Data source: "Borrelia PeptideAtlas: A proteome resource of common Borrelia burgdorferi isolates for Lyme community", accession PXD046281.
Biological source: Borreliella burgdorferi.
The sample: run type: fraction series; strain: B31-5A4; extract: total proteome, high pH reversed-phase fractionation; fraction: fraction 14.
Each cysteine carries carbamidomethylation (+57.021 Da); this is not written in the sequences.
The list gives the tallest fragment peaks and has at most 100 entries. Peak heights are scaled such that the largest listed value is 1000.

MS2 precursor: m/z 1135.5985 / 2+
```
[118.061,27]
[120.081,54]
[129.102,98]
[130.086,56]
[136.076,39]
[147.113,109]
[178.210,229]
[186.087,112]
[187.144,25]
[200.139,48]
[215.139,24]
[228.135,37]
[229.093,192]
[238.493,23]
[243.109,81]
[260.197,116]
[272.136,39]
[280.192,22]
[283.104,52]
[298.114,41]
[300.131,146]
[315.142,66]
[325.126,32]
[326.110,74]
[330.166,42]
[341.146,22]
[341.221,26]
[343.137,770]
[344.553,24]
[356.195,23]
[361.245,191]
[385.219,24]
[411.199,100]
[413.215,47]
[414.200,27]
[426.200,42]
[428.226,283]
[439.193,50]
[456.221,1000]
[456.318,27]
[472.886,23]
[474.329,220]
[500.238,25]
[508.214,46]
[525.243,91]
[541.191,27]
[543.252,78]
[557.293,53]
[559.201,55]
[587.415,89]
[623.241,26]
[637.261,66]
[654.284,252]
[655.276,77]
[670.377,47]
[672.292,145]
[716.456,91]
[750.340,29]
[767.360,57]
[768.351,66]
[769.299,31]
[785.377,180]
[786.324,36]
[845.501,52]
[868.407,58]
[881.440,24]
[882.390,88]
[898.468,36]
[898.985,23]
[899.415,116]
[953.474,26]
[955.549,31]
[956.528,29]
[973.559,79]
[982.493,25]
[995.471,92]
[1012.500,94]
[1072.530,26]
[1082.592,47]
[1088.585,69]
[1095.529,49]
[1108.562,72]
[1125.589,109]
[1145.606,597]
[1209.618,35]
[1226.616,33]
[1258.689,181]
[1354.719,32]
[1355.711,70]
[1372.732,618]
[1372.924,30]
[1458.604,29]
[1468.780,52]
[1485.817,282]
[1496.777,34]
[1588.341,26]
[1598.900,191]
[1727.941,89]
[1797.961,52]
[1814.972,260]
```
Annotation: y1 (147.113), y2 (260.197), y3 (361.245), y4 (474.329), y5 (587.415), y6 (716.456), y7 (845.501), y8 (973.559), y9 (1088.585), y10 (1145.606), y11 (1258.689), y12 (1372.732), y13 (1485.817), y14 (1598.900), y15 (1727.941), y16 (1814.972), b6 (672.292), b7 (785.377), b9 (1012.500), b10 (1125.589), y1-18 (129.102), y1-17 (130.086), y4-18 (456.318), y8-18 (955.549), y8-17 (956.528), y12-18 (1354.719), y12-17 (1355.711), y13-17 (1468.780), y16-17 (1797.961), y16-18(2+) (898.985), b7-18 (767.360), b7-17 (768.351), b9-17 (995.471), b10-17 (1108.562), int LT-28 (187.144), int NI-28 (200.139), int LT (215.139), int NI (228.135), int ISE (330.166), int LIN (341.221), int LGDQ (414.200), int QEEI (500.238)
Possible identities:
  [+42.0106]-GQ[+0.9840]NISELINLGDQEEILTIK | uncertain
  [+42.0106]-GQN[+0.9840]ISELINLGDQEEILTIK | uncertain
The peaks do not settle the modification site.
Precursor neutral mass: 2269.182 Da